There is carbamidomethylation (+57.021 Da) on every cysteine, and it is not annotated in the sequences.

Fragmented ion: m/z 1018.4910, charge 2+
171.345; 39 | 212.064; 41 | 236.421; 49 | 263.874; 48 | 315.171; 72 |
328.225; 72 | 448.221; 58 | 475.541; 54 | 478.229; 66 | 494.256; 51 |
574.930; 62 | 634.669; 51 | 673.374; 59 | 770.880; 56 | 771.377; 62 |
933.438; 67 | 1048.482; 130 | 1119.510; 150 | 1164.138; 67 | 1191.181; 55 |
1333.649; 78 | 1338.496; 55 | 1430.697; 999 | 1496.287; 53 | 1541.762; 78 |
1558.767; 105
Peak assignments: 673.37 = y(6), 933.44 = y(8), 1048.48 = y(9), 1119.51 = y(10), 1333.65 = y(12), 1430.70 = y(13), 1558.77 = y(14), 315.17 = b(4), 478.23 = b(5), 1541.76 = y(14)-NH3, 770.88 = y(14)-H2O++, 771.38 = y(14)-NH3++, 448.22 = internal VGYQ
Possible peptides:
1. SAVGYQPTLADEMGALQER, 90%
Modifications: none; Chemical formula: C86H138N24O31S; Mass error: -0.3 ppm; Bond coverage: 8 of 18; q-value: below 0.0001; Protein match: ATP synthase subunit beta (atpD1, A0A0D8FYN2); Location: 284-302; Taxon: Ferrimicrobium acidiphilum; Measured neutral mass: 2034.967 Da; Termini: one end was not made by the enzyme; Residues whose order the peaks leave open: S1-G4, T8-L9, E12-M13, G14-R19

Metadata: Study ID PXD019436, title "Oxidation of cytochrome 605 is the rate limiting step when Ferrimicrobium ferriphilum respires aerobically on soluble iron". Source species: Ferrimicrobium acidiphilum DSM 19497. Proteolytic enzyme: trypsin. Setup: Orbitrap Fusion, HCD.